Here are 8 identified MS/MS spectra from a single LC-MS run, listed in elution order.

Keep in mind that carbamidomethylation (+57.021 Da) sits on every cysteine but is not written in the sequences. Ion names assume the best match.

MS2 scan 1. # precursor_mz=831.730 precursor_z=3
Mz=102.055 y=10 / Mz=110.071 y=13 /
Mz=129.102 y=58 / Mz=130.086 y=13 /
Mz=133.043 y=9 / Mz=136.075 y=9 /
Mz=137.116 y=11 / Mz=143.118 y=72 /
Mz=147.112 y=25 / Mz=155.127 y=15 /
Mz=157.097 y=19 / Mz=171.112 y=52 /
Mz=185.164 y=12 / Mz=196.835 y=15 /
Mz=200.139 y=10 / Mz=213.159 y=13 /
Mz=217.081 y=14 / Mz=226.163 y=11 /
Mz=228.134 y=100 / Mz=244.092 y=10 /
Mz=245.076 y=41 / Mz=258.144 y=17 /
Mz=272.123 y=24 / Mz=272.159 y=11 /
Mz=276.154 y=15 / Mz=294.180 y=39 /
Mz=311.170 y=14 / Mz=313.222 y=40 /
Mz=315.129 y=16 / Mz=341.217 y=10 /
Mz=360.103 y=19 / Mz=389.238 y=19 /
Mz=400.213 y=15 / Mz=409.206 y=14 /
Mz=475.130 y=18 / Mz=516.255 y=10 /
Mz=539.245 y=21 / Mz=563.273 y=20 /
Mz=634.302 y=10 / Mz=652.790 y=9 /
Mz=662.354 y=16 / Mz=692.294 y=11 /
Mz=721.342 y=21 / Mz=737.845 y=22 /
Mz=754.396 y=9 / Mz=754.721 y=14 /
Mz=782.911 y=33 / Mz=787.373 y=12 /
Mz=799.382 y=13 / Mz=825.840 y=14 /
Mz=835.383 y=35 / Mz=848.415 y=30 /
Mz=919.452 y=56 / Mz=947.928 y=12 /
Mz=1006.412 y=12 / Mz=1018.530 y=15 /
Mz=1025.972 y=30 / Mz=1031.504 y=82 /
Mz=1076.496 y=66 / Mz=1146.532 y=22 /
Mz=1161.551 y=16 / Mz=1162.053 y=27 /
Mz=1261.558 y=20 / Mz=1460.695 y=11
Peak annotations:
102.055,immonium E
110.071,immonium H
129.102,y1-18
130.086,y1-17
133.043,immonium C(cam)
143.118,a2
147.112,y1
157.097,GV internal
171.112,b2
200.139,a3
228.134,b3
244.092,QD internal
258.144,y2-18
272.159,GIT internal
276.154,y2
313.222,a4
315.129,AQD internal
341.217,b4
389.238,y3
662.354,y5
737.845,b14(2+)
787.373,b15(2+)
799.382,y14(2+)
848.415,y7
919.452,y8
947.928,y16(2+)
1018.530,y9
1025.972,y18(2+)
1076.496,y19(2+)
1161.551,y21(2+)
1162.053,y21(2+) M+1
1460.695,y13
Putative peptide: VAGITGVCHHAQDQVAGECIIEK picked at isotope +1
Chance of being right: 0.90
Next best: none found
Chemical formula: C104H170N32O35S2
Monoisotopic mass: 2491.1948 Da
From protein: Serine/threonine-protein kinase Nek4 (NEK4, P51957)
Residues whose order the peaks leave open: V1-A2, G6-V7, C8-H9, A11-Q14, G17-E18, C19-I20

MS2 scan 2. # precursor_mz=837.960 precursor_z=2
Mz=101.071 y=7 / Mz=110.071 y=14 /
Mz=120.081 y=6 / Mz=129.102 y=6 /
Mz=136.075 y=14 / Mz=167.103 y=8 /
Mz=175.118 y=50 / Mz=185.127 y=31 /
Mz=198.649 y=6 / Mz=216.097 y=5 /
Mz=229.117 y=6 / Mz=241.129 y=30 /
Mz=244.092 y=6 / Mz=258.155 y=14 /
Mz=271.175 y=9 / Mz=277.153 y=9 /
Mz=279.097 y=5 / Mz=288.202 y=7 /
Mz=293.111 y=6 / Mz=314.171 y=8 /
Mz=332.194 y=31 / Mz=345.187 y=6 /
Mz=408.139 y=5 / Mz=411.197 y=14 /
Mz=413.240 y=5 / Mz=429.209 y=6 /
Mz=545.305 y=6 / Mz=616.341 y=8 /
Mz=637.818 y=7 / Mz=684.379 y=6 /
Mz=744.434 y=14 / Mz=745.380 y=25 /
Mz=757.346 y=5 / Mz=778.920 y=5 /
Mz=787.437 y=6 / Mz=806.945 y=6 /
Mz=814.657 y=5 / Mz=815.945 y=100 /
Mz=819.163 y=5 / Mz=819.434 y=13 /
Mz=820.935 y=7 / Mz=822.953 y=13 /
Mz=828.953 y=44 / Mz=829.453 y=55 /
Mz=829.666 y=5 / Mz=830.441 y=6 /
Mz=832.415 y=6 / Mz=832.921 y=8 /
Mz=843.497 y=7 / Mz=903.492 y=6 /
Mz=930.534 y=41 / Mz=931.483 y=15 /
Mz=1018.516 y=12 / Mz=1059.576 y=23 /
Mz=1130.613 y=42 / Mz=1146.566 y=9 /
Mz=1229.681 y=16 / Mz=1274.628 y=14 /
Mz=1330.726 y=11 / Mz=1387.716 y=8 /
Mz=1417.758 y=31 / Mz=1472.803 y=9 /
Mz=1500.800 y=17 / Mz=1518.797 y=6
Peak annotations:
101.071,immonium Q
175.118,y1
216.097,SQ internal
241.129,b2-17
258.155,b2
271.175,y2-17
288.202,y2
345.187,b3
429.209,b4-17
545.305,b5
616.341,b6
637.818,b12(2+)
744.434,y6
745.380,b7
778.920,y14-17(2+)
787.437,y14(2+)
828.953,precursor-18(2+)
829.453,precursor-17(2+)
832.415,b8
843.497,y7
903.492,a9
930.534,y8
931.483,b9
1018.516,b10
1059.576,y9
1130.613,y10
1146.566,b11
1229.681,y11
1274.628,b12
1330.726,y12
1387.716,b13
1417.758,y13
1472.803,a14
1500.800,b14
Putative peptide: TRSTVAESVSQQILR
Chance of being right: 0.99
Next best: none found
Chemical formula: C69H123N23O25
Monoisotopic mass: 1673.9060 Da
From protein: Active regulator of SIRT1 (RPS19BP1, Q86WX3)
Residues whose order the peaks leave open: none

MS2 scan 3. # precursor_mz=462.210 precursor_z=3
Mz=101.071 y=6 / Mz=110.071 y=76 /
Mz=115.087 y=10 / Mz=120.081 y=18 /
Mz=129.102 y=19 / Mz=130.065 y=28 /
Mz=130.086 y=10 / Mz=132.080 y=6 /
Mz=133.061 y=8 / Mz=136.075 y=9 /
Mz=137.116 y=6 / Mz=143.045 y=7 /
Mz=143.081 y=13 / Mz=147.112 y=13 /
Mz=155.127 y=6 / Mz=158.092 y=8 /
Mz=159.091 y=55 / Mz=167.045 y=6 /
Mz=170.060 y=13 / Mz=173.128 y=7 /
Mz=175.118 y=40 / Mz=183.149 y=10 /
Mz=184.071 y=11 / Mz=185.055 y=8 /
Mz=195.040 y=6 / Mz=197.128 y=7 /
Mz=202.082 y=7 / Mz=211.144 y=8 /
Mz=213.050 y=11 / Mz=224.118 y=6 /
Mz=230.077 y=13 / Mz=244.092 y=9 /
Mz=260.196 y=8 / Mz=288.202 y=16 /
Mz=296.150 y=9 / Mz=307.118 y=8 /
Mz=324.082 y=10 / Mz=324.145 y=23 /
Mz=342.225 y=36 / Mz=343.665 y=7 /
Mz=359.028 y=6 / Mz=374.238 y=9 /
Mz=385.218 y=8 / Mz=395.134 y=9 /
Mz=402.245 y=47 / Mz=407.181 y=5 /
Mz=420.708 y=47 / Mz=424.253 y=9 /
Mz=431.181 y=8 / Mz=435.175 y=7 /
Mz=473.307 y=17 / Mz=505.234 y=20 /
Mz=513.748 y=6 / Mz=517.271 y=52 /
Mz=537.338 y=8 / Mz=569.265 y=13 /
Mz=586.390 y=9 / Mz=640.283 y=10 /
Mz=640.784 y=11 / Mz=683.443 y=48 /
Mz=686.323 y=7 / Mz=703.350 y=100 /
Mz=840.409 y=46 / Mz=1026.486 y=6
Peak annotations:
101.071,immonium Q
110.071,immonium H
158.092,y1-17
159.091,immonium W
175.118,y1
202.082,a2
213.050,b2-17
230.077,b2
244.092,DQ internal
288.202,y2
296.150,WH-28 internal
324.145,WH internal
343.665,y5-17(2+)
385.218,y3-17
402.245,y3
420.708,y6(2+)
505.234,y7-17(2+)
513.748,y7(2+)
517.271,y4
569.265,y8-17(2+)
686.323,y5-17
703.350,y5
840.409,y6
1026.486,y7
Putative peptide: NDQWHWDNIR picked at isotope +1
Chance of being right: 0.90
Next best: none found
Chemical formula: C61H82N20O18
Monoisotopic mass: 1382.6116 Da
From protein: Rho-associated protein kinase 2 (ROCK2, O75116)
Residues whose order the peaks leave open: N1-D2
Apparently also in the isolation window: AAVPIVNLK, charge 2, m/z 462.80; its peaks: b2 143.081, y1 147.112, y2 260.196, y3 374.238, y4 473.307, y5 586.390, y6 683.443

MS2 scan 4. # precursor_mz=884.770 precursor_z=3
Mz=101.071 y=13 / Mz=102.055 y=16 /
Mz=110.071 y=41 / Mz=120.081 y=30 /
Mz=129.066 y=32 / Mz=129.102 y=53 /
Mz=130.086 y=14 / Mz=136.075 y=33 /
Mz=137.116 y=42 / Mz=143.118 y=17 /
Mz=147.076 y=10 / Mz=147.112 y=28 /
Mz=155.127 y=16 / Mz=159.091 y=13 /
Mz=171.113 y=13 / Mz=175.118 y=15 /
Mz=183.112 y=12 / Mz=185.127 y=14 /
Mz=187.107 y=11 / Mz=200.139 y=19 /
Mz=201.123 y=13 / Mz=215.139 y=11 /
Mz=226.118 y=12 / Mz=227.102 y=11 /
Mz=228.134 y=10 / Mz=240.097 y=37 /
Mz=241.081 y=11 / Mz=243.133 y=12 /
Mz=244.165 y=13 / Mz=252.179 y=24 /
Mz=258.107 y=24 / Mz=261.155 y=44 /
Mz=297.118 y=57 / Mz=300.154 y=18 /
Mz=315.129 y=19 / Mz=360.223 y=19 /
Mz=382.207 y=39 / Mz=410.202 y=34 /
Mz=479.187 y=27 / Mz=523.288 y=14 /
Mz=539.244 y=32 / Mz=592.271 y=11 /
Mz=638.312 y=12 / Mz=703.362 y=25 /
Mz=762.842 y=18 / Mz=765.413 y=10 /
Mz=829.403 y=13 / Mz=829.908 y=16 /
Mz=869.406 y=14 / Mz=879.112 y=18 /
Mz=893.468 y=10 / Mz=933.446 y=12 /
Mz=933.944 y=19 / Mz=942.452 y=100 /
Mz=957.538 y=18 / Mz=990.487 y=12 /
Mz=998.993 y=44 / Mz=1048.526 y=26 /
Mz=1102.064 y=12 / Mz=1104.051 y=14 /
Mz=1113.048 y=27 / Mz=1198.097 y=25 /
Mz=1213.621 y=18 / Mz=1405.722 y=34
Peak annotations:
101.071,immonium Q
102.055,a1
110.071,immonium H
129.102,y1-18
130.086,y1-17
136.075,immonium Y
143.118,GL-28 internal
147.112,y1
159.091,immonium W
171.113,GL internal
215.139,LE-28 internal
227.102,PE internal
240.097,b2-18
241.081,b2-17
243.133,LE internal
258.107,b2
261.155,y2
297.118,b3-18
300.154,GLE internal
315.129,b3
360.223,y3
410.202,b4-18
479.187,PEHD internal
523.288,y4
539.244,b5-18
638.312,b6-18
703.362,y11(2+)
829.403,y13(2+)
829.908,y13(2+) M+1
933.446,y15-18(2+)
933.944,y15-17(2+)
942.452,y15(2+)
990.487,y16-17(2+)
998.993,y16(2+)
1048.526,y17(2+)
1104.051,y18-18(2+)
1113.048,y18(2+)
1198.097,y20(2+)
1405.722,y11
Putative peptide: EQGLEVLPEHDPIRDQSWYVNK
Chance of being right: 0.99
Next best: none found
Chemical formula: C118H178N32O38
Monoisotopic mass: 2651.2980 Da
From protein: Probable JmjC domain-containing histone demethylation protein 2C (JMJD1C, Q15652)
Residues whose order the peaks leave open: E1-Q2, P8-E9, H10-D11, P12-W18

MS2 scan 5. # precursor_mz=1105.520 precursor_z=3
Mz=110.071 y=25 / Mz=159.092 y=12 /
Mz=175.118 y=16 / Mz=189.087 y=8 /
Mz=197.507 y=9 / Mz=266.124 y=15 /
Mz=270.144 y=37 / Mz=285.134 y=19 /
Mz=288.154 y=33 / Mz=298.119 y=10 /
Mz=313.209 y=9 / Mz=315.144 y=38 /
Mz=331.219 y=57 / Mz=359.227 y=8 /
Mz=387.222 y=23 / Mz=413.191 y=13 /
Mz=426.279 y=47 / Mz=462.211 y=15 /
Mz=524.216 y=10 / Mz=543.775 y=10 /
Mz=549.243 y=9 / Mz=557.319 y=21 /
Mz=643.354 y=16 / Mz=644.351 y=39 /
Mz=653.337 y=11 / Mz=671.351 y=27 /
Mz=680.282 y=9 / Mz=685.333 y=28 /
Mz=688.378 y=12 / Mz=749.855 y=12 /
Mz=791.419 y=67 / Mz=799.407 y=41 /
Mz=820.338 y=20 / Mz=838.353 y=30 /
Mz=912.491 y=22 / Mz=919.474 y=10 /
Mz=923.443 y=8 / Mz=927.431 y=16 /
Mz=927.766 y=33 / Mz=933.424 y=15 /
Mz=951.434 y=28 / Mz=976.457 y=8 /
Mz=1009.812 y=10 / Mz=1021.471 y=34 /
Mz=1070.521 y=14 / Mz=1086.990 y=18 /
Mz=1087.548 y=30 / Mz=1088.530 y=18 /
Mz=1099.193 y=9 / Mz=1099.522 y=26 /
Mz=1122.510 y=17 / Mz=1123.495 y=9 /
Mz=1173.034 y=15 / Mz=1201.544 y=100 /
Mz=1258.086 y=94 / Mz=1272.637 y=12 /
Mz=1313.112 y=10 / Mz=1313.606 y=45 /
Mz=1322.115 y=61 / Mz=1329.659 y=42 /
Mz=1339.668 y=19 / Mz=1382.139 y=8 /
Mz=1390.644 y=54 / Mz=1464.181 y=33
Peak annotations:
110.071,immonium H
175.118,y1
189.087,b2
266.124,HQ internal
270.144,b3-18
285.134,FH internal
288.154,b3
313.209,y2-18
331.219,y2
359.227,a4
387.222,b4
413.191,FHQ internal
543.775,y9(2+)
643.354,a6
644.351,a6 M+1
653.337,b6-18
671.351,b6
685.333,y12(2+)
749.855,y13(2+)
799.407,b7
912.491,b8
1021.471,y18(2+)
1086.990,y19(2+)
1099.193,precursor-18(3+)
1099.522,precursor-17(3+)
1122.510,y20(2+)
1173.034,y21(2+)
1201.544,y22(2+)
1258.086,y23(2+)
1272.637,b12
1313.112,y24-18(2+)
1313.606,y24-17(2+)
1322.115,y24(2+)
1382.139,y25-17(2+)
1390.644,y25(2+)
1464.181,y26(2+)
Putative peptide: TSVVFHQLGTAMPMSVEEGPECQGPVVDRR picked at isotope +1
Chance of being right: 0.90
Next best: none found
Chemical formula: C140H225N41O46S3
Monoisotopic mass: 3312.5690 Da
From protein: DNA-directed RNA polymerase I subunit RPA12 (POLR1H, Q9P1U0)
Residues whose order the peaks leave open: T1-S2, P13-E17, G19-E21, C22-D28

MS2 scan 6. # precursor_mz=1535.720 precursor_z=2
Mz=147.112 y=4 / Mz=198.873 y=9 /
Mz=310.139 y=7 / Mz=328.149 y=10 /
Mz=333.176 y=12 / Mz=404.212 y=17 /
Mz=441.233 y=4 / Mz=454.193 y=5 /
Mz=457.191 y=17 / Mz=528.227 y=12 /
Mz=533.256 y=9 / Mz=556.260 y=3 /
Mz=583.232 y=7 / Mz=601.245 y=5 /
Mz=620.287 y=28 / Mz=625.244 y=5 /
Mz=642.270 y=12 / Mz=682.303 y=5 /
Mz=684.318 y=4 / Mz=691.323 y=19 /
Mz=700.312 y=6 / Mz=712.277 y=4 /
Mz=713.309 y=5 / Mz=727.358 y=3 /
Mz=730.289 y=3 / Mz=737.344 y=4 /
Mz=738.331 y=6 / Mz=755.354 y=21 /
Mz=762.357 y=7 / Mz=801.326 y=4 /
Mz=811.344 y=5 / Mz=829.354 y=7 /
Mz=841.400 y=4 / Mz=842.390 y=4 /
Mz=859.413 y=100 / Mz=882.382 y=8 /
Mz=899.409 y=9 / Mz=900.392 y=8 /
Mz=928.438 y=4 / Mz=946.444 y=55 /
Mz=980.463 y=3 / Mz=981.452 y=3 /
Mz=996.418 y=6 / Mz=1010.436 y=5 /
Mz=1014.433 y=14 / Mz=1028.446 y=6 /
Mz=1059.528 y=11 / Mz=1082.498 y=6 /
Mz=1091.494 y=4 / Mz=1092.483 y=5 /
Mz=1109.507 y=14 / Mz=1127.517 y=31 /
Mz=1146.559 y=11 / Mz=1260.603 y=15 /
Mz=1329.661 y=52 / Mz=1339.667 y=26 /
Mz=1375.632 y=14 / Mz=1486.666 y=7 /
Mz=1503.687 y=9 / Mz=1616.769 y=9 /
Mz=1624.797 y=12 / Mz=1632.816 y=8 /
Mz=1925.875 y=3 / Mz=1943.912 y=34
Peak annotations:
147.112,y1
310.139,PTE-18 internal
328.149,PTE internal
333.176,y3
404.212,y4
441.233,LPTE internal
457.191,PTEE internal
528.227,PTEEA internal
533.256,y5
620.287,y6
642.270,PTEEAN internal
682.303,b7-18
684.318,PTELQD internal
691.323,y7
700.312,b7
762.357,y8
811.344,b8-18
829.354,b8
841.400,y9-18
842.390,y9-17
859.413,y9
882.382,b9-18
900.392,b9
928.438,y10-18
946.444,y10
996.418,b10-18
1014.433,b10
1059.528,y11
1109.507,b11-18
1127.517,b11
1146.559,y12
1260.603,y13
1375.632,y14
1486.666,y15-17
1503.687,y15
1616.769,y16
1943.912,y19
Putative peptide: VEGSPTEEANLPTELQDNSLSPAASEAGEK
Chance of being right: 0.99
Next best: none found
Chemical formula: C127H204N34O54
Monoisotopic mass: 3069.4262 Da
From protein: Lipopolysaccharide-responsive and beige-like anchor protein (LRBA, P50851)
Residues whose order the peaks leave open: V1-E7, P12-E14, G28-E29

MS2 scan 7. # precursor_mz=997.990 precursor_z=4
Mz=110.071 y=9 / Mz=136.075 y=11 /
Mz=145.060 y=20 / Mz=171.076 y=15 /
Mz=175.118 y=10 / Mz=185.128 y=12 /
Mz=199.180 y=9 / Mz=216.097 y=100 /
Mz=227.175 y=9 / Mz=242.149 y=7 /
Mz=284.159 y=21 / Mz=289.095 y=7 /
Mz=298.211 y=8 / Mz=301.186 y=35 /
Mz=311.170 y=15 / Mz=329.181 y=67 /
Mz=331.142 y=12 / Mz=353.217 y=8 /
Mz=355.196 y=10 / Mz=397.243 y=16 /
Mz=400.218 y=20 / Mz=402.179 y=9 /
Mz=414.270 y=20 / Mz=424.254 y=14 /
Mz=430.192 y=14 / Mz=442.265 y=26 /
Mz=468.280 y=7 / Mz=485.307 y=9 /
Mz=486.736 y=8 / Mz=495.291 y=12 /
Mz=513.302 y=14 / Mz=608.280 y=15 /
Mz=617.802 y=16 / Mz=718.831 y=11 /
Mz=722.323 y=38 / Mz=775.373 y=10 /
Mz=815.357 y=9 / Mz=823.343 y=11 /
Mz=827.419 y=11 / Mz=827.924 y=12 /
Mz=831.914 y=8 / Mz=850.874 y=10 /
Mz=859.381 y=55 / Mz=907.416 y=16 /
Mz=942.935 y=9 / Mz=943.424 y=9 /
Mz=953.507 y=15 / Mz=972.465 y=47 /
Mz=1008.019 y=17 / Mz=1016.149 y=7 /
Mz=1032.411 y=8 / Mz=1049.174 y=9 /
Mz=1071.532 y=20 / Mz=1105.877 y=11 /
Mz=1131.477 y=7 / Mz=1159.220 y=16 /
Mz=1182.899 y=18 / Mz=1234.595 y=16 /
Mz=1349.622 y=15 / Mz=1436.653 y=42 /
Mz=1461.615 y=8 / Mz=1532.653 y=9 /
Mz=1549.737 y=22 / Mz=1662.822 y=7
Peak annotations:
110.071,immonium H
136.075,immonium Y
145.060,b2
175.118,y1
185.128,AL internal
199.180,LL-28 internal
216.097,b3
227.175,LL internal
242.149,GAL internal
289.095,ACG internal
298.211,ALL internal
301.186,a4
311.170,b4-18
329.181,b4
331.142,CGI internal
353.217,PALA internal
402.179,LACG internal
414.270,a5
424.254,b5-18
430.192,y7(2+)
442.265,b5
485.307,a6
486.736,y8(2+)
495.291,b6-18
513.302,b6
608.280,y5
617.802,y10(2+)
718.831,y12(2+)
722.323,y6
775.373,y13(2+)
831.914,y14(2+)
859.381,y7
972.465,y8
1008.019,y18(2+)
1016.149,y27(3+)
1049.174,y28(3+)
1071.532,y9
1105.877,y30(3+)
1159.220,y31(3+)
1182.899,y32(3+)
1234.595,y10
1349.622,y11
1436.653,y12
1549.737,y13
1662.822,y14
Putative peptide: SGALLACGIVNSGVRNECDPALALLSDYVLHNSNTMR picked at isotope +1
Chance of being right: 0.85
Next best: none found
Chemical formula: C167H275N51O56S3
Monoisotopic mass: 3986.9401 Da
From protein: 26S proteasome non-ATPase regulatory subunit 2 (PSMD2, Q13200)
Residues whose order the peaks leave open: S1-G2, G8-I9, N11-D19, P20-A23, S33-M36

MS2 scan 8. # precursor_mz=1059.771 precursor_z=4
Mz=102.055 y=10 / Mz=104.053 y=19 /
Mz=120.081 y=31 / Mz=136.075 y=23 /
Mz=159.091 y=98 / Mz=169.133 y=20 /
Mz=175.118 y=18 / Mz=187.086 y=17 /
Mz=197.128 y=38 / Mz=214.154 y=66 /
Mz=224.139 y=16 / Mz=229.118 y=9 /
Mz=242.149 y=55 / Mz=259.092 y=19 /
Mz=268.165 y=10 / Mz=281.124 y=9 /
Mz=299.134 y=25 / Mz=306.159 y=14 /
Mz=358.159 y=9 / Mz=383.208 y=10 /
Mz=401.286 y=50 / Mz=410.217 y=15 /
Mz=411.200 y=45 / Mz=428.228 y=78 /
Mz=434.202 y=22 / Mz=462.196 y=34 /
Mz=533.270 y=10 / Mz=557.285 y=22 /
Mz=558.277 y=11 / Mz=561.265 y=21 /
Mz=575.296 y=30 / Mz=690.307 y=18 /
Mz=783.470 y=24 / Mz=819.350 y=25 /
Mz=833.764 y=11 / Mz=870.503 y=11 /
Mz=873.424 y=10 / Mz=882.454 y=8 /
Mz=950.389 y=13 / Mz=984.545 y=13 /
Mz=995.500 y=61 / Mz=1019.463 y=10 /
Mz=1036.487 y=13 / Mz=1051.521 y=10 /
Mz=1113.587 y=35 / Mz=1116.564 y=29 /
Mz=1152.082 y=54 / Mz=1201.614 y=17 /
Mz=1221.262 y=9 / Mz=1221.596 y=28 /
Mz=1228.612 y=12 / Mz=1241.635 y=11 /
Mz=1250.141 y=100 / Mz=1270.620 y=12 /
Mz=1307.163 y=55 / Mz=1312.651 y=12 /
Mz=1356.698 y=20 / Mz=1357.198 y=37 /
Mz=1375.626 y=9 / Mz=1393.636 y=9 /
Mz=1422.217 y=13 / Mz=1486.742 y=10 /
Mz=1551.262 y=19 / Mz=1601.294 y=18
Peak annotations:
102.055,immonium E
104.053,immonium M
120.081,immonium F
136.075,immonium Y
159.091,immonium W
169.133,PV-28 internal
175.118,y1
197.128,PV internal
214.154,a2
224.139,b2-18
229.118,VE internal
242.149,b2
259.092,EE internal
268.165,PVA internal
281.124,PSN-18 internal
299.134,PSN internal
358.159,VEE internal
401.286,y3
410.217,b3-18
411.200,b3-17
428.228,b3
462.196,PSNY internal
557.285,b4-18
561.265,PSNYV internal
575.296,b4
690.307,PSNYVE internal
783.470,y7
833.764,y22(3+)
870.503,y8
873.424,b7
882.454,y15(2+)
984.545,y9
995.500,y17(2+)
1019.463,b8-17
1036.487,b8
1113.587,y10
1116.564,y19(2+)
1152.082,y20(2+)
1201.614,y21(2+)
1221.262,y32(3+)
1221.596,y32(3+) M+1
1228.612,y11
1241.635,y22-17(2+)
1250.141,y22(2+)
1307.163,y23(2+)
1356.698,y24(2+)
1357.198,y24(2+) M+1
1375.626,b11-18
1393.636,b11
1422.217,y25(2+)
1486.742,y26(2+)
1551.262,y27(2+)
Putative peptide: QLWFPSNYVEEMVNPVALEPEREHLDENSPLGDLLR
Chance of being right: 0.99
Next best: none found
Chemical formula: C189H287N49O60S
Monoisotopic mass: 4235.0634 Da
From protein: 1-phosphatidylinositol 4,5-bisphosphate phosphodiesterase gamma-1 (PLCG1, P19174)
Residues whose order the peaks leave open: Q1-L2, P5-N7, L18-E19, P20-E21, R22-L25, P30-D33

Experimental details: Sample origin: Homo sapiens. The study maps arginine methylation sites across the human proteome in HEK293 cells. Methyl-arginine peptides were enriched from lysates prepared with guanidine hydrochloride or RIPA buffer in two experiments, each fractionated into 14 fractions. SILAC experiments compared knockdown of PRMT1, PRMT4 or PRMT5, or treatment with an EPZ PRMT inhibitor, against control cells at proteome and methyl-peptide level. Conditions of this sample: strain: HEK293; material: cells; extract: total proteome; method: SILAC labelling; fraction: 07. Proteins were cut into peptides with trypsin. Which fragmentation method? HCD.